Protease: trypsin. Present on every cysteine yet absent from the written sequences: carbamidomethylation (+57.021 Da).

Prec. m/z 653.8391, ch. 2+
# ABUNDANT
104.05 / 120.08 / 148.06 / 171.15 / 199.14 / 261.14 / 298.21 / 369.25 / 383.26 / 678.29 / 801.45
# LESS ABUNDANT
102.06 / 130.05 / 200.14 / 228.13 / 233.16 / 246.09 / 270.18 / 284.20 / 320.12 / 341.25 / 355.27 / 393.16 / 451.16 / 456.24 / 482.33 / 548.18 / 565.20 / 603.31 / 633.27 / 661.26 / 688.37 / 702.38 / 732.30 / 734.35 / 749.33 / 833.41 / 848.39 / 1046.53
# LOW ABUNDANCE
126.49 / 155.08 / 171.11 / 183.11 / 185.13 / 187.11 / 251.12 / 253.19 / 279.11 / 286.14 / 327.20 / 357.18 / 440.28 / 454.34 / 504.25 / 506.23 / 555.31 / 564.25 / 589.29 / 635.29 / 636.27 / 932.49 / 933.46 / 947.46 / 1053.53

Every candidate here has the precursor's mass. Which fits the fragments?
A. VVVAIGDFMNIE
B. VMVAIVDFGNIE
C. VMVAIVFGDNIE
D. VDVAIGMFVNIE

A = VVVAIGDFMNIE.

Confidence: 0.99
Matched peaks:
199.14,b2
171.15,a2
148.06,y1
369.25,b4
298.21,b3
261.14,y2
120.08,imm F
383.26,VVAI internal
801.45,b8
104.05,imm M
130.05,y1-H2O
482.33,b5
270.18,VVA internal
1046.53,b10
228.13,NI internal
320.12,GDF internal
200.14,NI-CO internal
393.16,FMN internal
341.25,a4
284.20,VAI internal
246.09,MN internal
102.06,imm E
451.16,GDFM internal
932.49,b9
171.11,VA internal
286.14,IGD internal
635.29,y5-H2O
357.18,y3-H2O
454.34,a5
279.11,FM internal
185.13,AI internal
251.12,FM-CO internal
636.27,y5-NH3